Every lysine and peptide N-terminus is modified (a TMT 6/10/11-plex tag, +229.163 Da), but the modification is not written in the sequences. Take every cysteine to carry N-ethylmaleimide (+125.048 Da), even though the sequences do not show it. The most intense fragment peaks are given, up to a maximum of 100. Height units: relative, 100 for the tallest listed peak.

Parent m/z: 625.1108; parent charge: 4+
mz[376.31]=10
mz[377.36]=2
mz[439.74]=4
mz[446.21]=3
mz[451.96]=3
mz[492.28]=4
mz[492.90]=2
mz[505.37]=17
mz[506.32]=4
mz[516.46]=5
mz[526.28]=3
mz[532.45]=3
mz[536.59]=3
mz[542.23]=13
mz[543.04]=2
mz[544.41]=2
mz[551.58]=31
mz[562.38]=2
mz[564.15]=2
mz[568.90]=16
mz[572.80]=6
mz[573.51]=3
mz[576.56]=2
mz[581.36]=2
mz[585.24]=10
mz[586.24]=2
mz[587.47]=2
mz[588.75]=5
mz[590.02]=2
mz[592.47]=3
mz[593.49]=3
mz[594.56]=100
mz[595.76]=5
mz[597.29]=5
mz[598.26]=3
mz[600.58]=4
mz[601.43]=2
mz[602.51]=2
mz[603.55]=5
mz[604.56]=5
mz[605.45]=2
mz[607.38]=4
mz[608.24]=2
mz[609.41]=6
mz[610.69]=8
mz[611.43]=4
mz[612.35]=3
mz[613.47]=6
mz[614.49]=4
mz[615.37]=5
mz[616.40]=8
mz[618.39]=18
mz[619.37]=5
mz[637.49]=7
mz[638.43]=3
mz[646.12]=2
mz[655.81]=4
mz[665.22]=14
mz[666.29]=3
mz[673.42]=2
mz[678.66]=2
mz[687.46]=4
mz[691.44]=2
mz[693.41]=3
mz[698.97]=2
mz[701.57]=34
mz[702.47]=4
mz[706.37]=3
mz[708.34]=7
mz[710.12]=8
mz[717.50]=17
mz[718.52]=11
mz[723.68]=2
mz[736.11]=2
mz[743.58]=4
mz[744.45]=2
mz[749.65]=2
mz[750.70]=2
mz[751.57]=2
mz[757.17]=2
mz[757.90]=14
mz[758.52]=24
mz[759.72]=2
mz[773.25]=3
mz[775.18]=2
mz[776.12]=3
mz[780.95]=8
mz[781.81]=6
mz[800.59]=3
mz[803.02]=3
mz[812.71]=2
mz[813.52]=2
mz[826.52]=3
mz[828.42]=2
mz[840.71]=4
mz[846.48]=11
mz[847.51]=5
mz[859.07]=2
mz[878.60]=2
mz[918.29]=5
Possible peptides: {"DKAEEIEQLHEVIEK": "99%"}
Modifications: only the fixed ones; Formula: C102[13C]12H188N23[15N]3O35; Calculated monoisotopic mass: 2496.4044 Da; Bond coverage: 7 of 14; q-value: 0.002; Taxon: Mus musculus; Residues the ladder does not order: D1-Q8
Explained peaks:
ion	m/z
y1	376.31
y1 iso1	377.36
y2	505.37
y2 iso1	506.32
b10³⁺	551.58
b11³⁺	594.56
y3	618.39
y3 iso1	619.37
b13³⁺	665.22
b8²⁺	701.57
y4	717.50
y4 iso1	718.52
b9²⁺	757.90
y5	846.48
y5 iso1	847.51

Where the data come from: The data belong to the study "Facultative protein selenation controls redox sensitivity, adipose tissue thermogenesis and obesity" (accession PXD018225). Organism of origin: Mus musculus. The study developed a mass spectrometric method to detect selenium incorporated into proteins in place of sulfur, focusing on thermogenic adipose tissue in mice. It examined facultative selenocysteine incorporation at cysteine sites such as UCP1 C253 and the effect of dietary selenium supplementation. Digestion enzyme: trypsin. MS/MS on LTQ Orbitrap Velos, fragmentation by CID. The fragment scans are low resolution (about ±0.5 m/z).